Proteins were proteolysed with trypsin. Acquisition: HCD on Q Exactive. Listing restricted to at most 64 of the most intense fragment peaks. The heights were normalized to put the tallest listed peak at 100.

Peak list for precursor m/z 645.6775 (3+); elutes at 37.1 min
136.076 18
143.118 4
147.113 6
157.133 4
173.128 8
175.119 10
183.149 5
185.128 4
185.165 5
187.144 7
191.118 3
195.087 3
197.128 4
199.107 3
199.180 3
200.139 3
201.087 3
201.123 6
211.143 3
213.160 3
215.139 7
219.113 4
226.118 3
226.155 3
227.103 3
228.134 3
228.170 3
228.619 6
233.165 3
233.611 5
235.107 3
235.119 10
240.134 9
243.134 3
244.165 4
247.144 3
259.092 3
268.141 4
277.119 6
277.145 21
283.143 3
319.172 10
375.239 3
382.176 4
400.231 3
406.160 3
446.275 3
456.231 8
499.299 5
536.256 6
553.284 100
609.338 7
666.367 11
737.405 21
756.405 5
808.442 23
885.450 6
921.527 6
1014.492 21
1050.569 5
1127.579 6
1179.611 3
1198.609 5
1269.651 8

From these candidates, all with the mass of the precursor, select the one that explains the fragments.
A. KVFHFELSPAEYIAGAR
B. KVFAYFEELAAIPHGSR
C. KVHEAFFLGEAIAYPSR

It's B: KVFAYFEELAAIPHGSR. Matching b and y ions: 3 for A, 22 for B and 2 for C.

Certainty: almost certain
Assignments:
immonium Y: 136.076
int. LA-CO: 157.133
y_1: 175.119
int. LA: 185.128
int. FA-CO: 191.118
int. HG: 195.087
b_2-NH3: 211.143
int. EL-CO: 215.139
int. FA: 219.113
b_2: 228.170
y_4^2: 228.619
int. AY: 235.107
int. PH: 235.119
int. EL: 243.134
int. VF: 247.144
int. EE: 259.092
y_5-H2O^2: 268.141
int. FE: 277.119
y_5^2: 277.145
y_3: 319.172
b_3: 375.239
int. FAY: 382.176
int. FEE: 406.160
b_4: 446.275
y_4: 456.231
y_5-NH3: 536.256
y_5: 553.284
b_5: 609.338
y_6: 666.367
y_7: 737.405
b_6: 756.405
y_8: 808.442
b_7: 885.450
y_9: 921.527
b_8: 1014.492
y_10: 1050.569
b_9: 1127.579
y_11: 1179.611
b_10: 1198.609
b_11: 1269.651